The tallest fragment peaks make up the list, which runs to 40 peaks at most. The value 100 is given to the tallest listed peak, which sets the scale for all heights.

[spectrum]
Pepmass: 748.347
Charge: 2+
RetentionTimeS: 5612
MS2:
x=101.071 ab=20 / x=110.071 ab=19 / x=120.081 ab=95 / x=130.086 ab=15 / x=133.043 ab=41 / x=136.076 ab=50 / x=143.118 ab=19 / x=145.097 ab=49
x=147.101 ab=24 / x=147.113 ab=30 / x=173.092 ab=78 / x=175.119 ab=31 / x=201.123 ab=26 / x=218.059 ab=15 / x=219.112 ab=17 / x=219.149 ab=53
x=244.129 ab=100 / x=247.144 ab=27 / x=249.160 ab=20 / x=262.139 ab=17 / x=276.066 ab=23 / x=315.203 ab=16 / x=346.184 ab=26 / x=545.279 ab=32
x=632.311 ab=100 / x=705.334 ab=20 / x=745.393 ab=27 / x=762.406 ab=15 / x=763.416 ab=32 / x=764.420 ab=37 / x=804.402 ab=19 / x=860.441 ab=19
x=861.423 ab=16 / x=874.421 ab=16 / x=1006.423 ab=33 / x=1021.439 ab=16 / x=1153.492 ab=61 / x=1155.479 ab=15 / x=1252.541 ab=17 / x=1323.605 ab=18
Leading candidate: TAAVFSAC[+57.0215]YLGADK with a sodium ion in place of a proton (+21.982 Da) (unlocalised) (prob. 40%); other (prob. 60%)
Ions assigned: {"120.08": "immonium F", "130.09": "y1-NH3", "133.04": "immonium C(cam)", "136.08": "immonium Y", "145.10": "a2", "147.11": "y1", "173.09": "b2", "219.15": "int VF-CO", "244.13": "b3", "247.14": "int VF", "1006.42": "y9", "1153.49": "y10", "1323.61": "y12"}

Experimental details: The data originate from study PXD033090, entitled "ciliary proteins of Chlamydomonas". In terms of species, the sample is from Chlamydomonas reinhardtii. Recorded for this sample: strain: 21gr (CC-1690, mt+); genotype: wild type; material: cilia. Proteolytic enzyme: trypsin. MS instrument: Q Exactive HF | fragmentation: HCD.